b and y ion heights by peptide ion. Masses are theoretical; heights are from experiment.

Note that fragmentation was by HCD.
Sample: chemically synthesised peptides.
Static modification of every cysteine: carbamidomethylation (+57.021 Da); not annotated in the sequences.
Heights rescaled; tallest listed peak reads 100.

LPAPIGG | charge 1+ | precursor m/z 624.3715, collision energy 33
211.144	57	b2
246.145	8	y3
282.181	14	b3
343.198	100	y4
379.234	18	b4
414.235	17	y5
492.318	11	b5
511.287	26	y6

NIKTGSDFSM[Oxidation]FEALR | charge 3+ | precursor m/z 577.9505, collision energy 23
175.119	11	y1
228.134	15	b2
288.203	8	y2
318.179	12	y5^2+
356.229	3	b3
358.682	4	b7^2+
359.240	25	y3
391.697	26	y6^2+
432.217	7	b8^2+
435.213	32	y7^2+
457.277	3	b4
475.733	14	b9^2+
488.283	52	y4
508.747	10	y8^2+
549.250	10	b10^2+
601.330	3	b6
622.784	4	b11^2+
635.351	100	y5
687.306	5	b12^2+
688.811	4	y12^2+
716.357	34	b7
722.824	3	b13^2+
752.859	37	y13^2+
779.366	1	b14^2+
782.387	34	y6
809.401	3	y14^2+
863.426	23	b8
869.419	30	y7
950.458	10	b9
1016.487	1	y8
1097.493	9	b10

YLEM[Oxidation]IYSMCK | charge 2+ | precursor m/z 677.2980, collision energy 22
147.113	14	y1
277.155	55	b2
307.143	18	y2
406.197	25	b3
438.184	8	y3
525.216	45	y4
539.224	50	y8^2+
553.233	20	b4
595.766	14	y9^2+
666.317	19	b5
688.279	65	y5
801.363	28	y6
829.380	19	b6
948.399	39	y7
1077.441	100	y8
1190.525	10	y9
1207.483	10	b9